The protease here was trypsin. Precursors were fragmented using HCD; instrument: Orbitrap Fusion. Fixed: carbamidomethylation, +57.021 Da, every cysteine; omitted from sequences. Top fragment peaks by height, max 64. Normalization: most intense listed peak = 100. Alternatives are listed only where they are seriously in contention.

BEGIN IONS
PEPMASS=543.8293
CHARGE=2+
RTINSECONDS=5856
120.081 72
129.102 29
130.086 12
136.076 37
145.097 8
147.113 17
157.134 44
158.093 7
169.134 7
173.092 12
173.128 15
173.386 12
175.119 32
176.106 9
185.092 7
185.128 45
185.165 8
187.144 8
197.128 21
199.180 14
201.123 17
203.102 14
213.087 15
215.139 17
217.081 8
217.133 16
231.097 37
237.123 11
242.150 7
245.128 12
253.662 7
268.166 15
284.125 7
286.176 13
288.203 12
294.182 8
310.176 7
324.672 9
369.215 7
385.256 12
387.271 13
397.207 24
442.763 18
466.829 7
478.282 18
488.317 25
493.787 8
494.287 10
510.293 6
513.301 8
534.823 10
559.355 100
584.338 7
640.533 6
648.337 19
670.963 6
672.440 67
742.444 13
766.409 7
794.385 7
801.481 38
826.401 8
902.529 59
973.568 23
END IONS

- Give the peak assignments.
  int. AT-CO 145.10, a2 157.13, y1-NH3 158.09, int. AT 173.09, int. TV-CO 173.13, y1 175.12, b2 185.13, int. TV 201.12, int. TE-CO 203.10, int. TE-H2O 213.09, int. TE 231.10, b3-H2O 268.17, b3 286.18, y2 288.20, y3 387.27, b4-H2O 397.21, y8-H2O^2+ 442.76, y9-H2O^2+ 478.28, y4 488.32, b5-H2O 510.29, p-H2O^2+ 534.82, y5 559.36, y6 672.44, y7 801.48, y8 902.53, y9 973.57

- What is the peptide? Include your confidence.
  LATEIATVLR (confidence 99%)

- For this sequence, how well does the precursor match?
  Theoretical m/z = 543.8295, thus error = -0.4 ppm.